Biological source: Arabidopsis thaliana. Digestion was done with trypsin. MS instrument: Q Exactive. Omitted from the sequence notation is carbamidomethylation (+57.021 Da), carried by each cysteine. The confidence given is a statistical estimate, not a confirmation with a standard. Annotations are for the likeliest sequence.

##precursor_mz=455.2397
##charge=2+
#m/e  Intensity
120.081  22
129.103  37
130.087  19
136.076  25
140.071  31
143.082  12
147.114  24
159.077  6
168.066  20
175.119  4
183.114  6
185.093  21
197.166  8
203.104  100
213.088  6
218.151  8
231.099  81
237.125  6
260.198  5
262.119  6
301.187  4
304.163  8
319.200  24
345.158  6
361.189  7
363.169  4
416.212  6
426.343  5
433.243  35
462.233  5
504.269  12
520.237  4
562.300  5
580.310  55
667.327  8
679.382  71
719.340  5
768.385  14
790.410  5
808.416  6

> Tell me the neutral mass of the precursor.
908.465 Da [(m/z − 1.00728) × 2].

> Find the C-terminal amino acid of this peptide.
It is lysine (K).

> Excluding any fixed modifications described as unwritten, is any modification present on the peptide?
The answer is no.

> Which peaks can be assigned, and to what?
y1 147.114
y2 218.151
y3 319.200
y4 433.243
y5 580.310
y6 679.382
b2 231.099
y1-H2O 129.103
y1-NH3 130.087
y3-H2O 301.187
y4-NH3 416.212
y5-H2O 562.300
y7-H2O 790.410
b2-H2O 213.088
a2 203.104
internal FN 262.119
internal FNT-H2O 345.158
internal VFN 361.189
internal FNT 363.169
F immonium 120.081

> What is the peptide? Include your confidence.
TEVFNTAK, 0.99

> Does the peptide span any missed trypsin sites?
Zero.

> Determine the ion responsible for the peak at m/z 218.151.
Assignment for m/z 218.151: y2, i.e. the last 2 residues (AK), charge 1+.

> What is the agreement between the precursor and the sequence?
Theoretical m/z 455.2374; mass error +4.9 ppm.